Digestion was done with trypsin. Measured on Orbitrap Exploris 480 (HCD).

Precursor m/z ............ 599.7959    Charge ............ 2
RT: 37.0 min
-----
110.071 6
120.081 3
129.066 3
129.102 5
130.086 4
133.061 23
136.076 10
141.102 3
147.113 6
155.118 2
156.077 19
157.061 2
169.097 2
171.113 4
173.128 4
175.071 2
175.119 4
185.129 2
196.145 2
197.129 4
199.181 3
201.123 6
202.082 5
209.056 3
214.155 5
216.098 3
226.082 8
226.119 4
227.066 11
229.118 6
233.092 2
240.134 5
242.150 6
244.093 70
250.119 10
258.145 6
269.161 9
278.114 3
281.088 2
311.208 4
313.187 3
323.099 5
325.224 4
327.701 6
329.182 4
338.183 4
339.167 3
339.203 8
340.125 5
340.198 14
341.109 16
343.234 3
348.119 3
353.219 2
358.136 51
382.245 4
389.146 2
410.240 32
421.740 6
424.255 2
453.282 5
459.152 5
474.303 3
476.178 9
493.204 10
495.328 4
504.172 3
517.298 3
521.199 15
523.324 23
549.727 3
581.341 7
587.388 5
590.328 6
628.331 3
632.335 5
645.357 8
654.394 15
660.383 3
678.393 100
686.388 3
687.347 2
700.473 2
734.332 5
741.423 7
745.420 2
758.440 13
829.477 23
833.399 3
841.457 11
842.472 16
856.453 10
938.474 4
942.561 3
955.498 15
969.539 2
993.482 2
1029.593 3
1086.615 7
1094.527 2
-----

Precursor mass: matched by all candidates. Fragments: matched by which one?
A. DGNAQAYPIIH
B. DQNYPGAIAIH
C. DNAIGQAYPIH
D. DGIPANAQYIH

Option B: DQNYPGAIAIH. Matches among the b and y ions: 5 for A, 11 for B, 2 for C and 2 for D.

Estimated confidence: very strong
Annotated peaks: y1 (156.08), y2 (269.16), y3 (340.20), y4 (453.28), y6 (581.34), y7 (678.39), y8 (841.46), y9 (955.50), b2 (244.09), b3 (358.14), b4 (521.20), y9-NH3 (938.47), b2-H2O (226.08), b2-NH3 (227.07), b3-H2O (340.13), b3-NH3 (341.11), b4-NH3 (504.17), a2 (216.10), a4 (493.20), internal GA (129.07), internal AI (185.13), internal PGA (226.12), internal GAI (242.15), internal NY-CO (250.12), internal NY (278.11), internal GAIA (313.19), internal PGAI (339.20), internal PGAIA (410.24), internal PGAIAI (523.32), imm H (110.07), imm Y (136.08)